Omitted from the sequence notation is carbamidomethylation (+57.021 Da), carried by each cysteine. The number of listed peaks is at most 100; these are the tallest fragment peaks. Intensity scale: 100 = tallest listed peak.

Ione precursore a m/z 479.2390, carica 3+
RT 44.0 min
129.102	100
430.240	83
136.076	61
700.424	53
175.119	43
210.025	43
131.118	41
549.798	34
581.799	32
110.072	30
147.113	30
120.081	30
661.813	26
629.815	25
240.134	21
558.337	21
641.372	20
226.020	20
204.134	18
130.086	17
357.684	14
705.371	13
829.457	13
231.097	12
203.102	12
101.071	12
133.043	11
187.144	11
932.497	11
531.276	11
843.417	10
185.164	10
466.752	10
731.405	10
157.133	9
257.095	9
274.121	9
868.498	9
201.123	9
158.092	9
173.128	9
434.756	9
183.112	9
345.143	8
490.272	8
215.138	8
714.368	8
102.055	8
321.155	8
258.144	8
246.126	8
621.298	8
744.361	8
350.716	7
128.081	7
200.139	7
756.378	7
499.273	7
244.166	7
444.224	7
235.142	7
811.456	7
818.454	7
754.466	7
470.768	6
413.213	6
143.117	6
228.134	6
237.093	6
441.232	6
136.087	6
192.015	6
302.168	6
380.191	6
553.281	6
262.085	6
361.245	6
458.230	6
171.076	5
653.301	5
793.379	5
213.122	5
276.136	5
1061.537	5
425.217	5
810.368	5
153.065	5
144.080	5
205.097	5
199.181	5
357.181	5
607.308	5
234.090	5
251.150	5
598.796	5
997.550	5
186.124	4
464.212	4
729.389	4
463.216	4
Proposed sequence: LCTENLM(+15.99)KPGTR (confidence 0.99)
Elemental formula: C58H102N18O20S2 | Theoretical neutral mass: 1434.6959 Da | Precursor error: -0.5 ppm | Intensity explained: 32% | Bonds covered: 9 of 11 | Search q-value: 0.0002 | From protein: Integrin beta-4 (Itgb4, A2A863) | Residues: 829-840 | Observed mass: 1434.695 Da | Order not shown by the fragments: P9-T11
Peak identities:
102.06	E immonium
133.04	C(cam) immonium
158.09	y1-NH3
175.12	y1
246.13	a2
274.12	b2
413.21	y4-NH3
430.24	y4
434.76	y8-CH4SO++
466.75	y8++
499.27	y9-CH4SO++
531.28	y9++
549.80	y10-CH4SO++
558.34	y5
581.80	y10++
629.82	y11-CH4SO++
641.37	y6-CH4SO
653.30	y11-NH3++
661.81	y11++
705.37	y6
818.45	y7
868.50	y8-CH4SO
932.50	y8
1061.54	y9

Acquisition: Biological source: Mus musculus. Sample details: genotype: wild type; material: intestine; extract: integral membrane fraction (carbonate-extracted); time: adult. Enzymatic digestion was performed using trypsin.